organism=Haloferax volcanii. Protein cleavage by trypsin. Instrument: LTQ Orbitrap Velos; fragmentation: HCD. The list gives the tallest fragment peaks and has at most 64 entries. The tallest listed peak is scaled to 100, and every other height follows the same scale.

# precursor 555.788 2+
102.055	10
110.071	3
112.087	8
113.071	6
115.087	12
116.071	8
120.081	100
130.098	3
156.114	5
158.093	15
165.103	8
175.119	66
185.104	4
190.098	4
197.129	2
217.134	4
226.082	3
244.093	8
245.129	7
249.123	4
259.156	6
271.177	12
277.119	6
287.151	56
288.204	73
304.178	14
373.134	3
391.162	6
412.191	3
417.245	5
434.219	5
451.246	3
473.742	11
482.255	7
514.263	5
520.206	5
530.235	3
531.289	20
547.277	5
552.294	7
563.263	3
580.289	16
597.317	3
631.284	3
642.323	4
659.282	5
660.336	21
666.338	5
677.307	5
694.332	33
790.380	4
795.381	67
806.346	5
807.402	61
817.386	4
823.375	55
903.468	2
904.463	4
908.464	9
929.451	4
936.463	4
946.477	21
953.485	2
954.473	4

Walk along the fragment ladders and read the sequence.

For the precursor at m/z 555.788 in charge state 2+, the neutral mass is 1109.561 Da.

y series from the C-terminal end, starting value H2O + H+ (19.018):
y1 175.119: +156.101 = R
y2 288.204: +113.085 = L/I
y3 417.245: +129.041 = E
y4 531.289: +114.044 = N
y5 660.336: +129.047 = E
y6 807.402: +147.066 = F
What remains between the final y ion and the whole peptide (MH+)? 303.17 = a gap, perhaps F + R

The b ions, taken from the N-terminus, build up from a proton (1.007):
b2 304.178: +303.171 = a gap, perhaps F + R
b3 451.246: +147.068 = F
b4 580.289: +129.043 = E
b5 694.332: +114.043 = N
b6 823.375: +129.043 = E
b7 936.463: +113.088 = L/I
From the end of the b ladder to the whole peptide (MH+, less water): 156.10 = R

Result: <gap 303.171>FENELR, incomplete where a mass is shown. Read L as L or I.

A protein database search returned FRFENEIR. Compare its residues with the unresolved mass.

Gap 303.171 -> FR (303.170)
Calculated mass 1109.562 Da; observed 1109.561 Da.

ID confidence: firm, 99%
Ions assigned:
102.055  immonium E
112.087  immonium R-NH3
120.081  immonium F
158.093  y1-NH3
175.119  y1
226.082  internal EN-H2O
244.093  internal EN
249.123  internal FE-CO
271.177  y2-NH3
277.119  internal FE
287.151  b2-NH3
288.204  y2
304.178  b2
373.134  internal ENE
391.162  internal FEN
412.191  b6(2+)
417.245  y3
434.219  b3-NH3
451.246  b3
473.742  y7-NH3(2+)
482.255  y7(2+)
514.263  y4-NH3
520.206  internal FENE
531.289  y4
547.277  parent-NH3(2+)
552.294  a4
563.263  b4-NH3
580.289  b4
642.323  y5-H2O
660.336  y5
666.338  a5
677.307  b5-NH3
694.332  b5
790.380  y6-NH3
795.381  a6
806.346  b6-NH3
807.402  y6
823.375  b6
908.464  a7
936.463  b7
946.477  y7-NH3